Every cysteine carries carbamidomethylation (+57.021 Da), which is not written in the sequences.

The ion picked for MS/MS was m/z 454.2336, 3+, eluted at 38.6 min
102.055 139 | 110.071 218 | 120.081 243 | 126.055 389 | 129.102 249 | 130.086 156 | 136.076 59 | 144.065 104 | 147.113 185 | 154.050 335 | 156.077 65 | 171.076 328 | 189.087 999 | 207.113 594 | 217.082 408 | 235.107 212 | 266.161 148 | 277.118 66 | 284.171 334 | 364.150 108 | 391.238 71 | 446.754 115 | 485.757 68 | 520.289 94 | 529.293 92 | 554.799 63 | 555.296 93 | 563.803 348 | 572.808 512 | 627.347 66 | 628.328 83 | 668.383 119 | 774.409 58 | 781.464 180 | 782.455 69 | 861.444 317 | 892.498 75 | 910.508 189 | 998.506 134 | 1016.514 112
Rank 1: SESFELLRDHK, secure
Elemental formula: C59H93N17O20 | Monoisotopic mass: 1359.6783 Da | Share of listed intensity explained: 74% | Protein: Regulator of microtubule dynamics protein 2 (RMDN2, Q96LZ7) | Location: 197-207 | Taxon: Homo sapiens | Order not shown by the fragments: S1-E2, R8-D9
Peak labels: immonium E 102.06; immonium H 110.07; immonium F 120.08; y1-H2O 129.10; y1-NH3 130.09; y1 147.11; a2 189.09; internal SF-CO 207.11; b2 217.08; internal SF 235.11; y2-H2O 266.16; internal FE 277.12; y2 284.17; internal ESF 364.15; y6++ 391.24; y7-H2O++ 446.75; y8-H2O++ 520.29; y8++ 529.29; y4 555.30; y9-H2O++ 563.80; y9++ 572.81; y10-H2O++ 628.33; y5 668.38; y6 781.46; y7-H2O 892.50; y7 910.51

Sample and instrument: The biological source of the sample is Homo sapiens. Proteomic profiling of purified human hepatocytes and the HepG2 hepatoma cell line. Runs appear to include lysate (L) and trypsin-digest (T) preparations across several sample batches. Proteolytic enzyme: trypsin. Fragmentation by HCD.